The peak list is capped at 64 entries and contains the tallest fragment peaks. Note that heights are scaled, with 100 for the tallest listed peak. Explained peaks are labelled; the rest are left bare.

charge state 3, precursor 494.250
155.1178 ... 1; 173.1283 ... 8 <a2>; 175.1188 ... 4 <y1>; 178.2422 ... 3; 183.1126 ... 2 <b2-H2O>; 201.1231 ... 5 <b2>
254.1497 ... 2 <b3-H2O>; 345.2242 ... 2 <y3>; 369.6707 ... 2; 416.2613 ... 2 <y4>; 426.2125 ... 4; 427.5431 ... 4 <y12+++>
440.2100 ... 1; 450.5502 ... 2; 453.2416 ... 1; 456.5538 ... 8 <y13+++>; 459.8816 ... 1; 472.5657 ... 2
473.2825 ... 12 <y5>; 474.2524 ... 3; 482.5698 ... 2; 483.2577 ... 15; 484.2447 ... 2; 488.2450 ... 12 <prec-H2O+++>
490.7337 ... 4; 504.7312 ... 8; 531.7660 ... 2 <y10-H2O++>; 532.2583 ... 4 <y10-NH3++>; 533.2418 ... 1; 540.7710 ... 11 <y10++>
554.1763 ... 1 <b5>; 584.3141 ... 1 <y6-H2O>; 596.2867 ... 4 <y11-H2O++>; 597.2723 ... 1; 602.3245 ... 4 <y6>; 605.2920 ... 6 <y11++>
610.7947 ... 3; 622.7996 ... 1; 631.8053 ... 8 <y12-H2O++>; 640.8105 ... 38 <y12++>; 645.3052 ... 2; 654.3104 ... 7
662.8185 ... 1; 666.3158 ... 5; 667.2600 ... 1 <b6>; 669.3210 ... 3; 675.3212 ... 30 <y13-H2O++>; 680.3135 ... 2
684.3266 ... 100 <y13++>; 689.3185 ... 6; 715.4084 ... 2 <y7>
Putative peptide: LSAEDLVLEGAGLR, carrying a calcium ion in place of two protons (+37.947 Da) at an undetermined site
Conf.: probable, 90%
Other possibilities: none close

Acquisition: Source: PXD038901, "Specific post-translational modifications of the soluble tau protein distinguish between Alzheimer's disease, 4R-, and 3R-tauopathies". The sample was taken from Homo sapiens. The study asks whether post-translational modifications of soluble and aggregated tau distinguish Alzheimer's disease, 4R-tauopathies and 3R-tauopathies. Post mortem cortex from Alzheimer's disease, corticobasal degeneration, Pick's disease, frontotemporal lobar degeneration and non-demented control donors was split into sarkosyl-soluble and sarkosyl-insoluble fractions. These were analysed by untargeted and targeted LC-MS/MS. Recorded for this sample: material: post mortem brain cortex. The proteins were cleaved with trypsin. How were the spectra acquired? On Orbitrap Fusion Lumos, using HCD.